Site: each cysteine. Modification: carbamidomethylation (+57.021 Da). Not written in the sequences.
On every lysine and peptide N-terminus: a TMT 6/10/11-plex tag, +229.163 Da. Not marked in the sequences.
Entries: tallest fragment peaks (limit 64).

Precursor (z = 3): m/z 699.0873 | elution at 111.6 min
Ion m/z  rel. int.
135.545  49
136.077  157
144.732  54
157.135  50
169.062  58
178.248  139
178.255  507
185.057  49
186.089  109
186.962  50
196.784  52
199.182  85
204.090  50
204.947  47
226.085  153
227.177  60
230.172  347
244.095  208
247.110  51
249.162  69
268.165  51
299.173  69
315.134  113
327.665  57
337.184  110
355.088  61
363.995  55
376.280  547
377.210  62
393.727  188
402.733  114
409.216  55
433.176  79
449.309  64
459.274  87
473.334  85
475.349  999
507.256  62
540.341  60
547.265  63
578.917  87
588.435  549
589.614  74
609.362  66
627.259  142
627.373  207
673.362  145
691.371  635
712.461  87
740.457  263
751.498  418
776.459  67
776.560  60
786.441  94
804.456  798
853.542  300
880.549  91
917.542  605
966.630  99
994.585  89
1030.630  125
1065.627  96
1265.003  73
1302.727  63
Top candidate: M(+15.99)INSILLANEYIVK (near certain)
Modified residues: oxidation on M1
Molecular formula: C90[13C]8H165N19[15N]2O26S
Precursor mass error: +11.3 ppm
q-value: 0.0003
Source protein: Peptidase T (pepT, B8G1J0)
Protein's organism: Desulfitobacterium hafniense
Measured neutral mass: 2094.240 Da
Residues whose order the peaks leave open: I2-S4
Fragment assignments: 376.280 = y1, 475.349 = y2, 588.435 = y3, 751.498 = y4, 880.549 = y5, 994.585 = y6, 1065.627 = y7, 377.210 = b1, 691.371 = b4, 804.456 = b5, 917.542 = b6, 1030.630 = b7, 540.341 = b3-CH4SO, 627.373 = b4-CH4SO, 673.362 = b4-H2O, 740.457 = b5-CH4SO, 786.441 = b5-H2O, 853.542 = b6-CH4SO, 966.630 = b7-CH4SO, 776.459 = a5, 186.089 = internal AN, 199.182 = internal IL-CO, 226.085 = internal NE-H2O, 227.177 = internal IL, 244.095 = internal NE, 299.173 = internal LAN, 315.134 = internal ANE, 136.077 = imm. Y, 230.172 = intact tag

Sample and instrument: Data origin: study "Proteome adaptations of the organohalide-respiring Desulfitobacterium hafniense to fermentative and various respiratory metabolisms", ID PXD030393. Organism(s): Desulfitobacterium hafniense DCB-2. Conditions of this sample: strain: DCB-2; material: cells; extract: OFF-Gel peptide fraction; fraction: 05. The enzyme used for digestion was trypsin. Tandem mass spectra were obtained on Orbitrap Fusion Lumos by means of HCD fragmentation.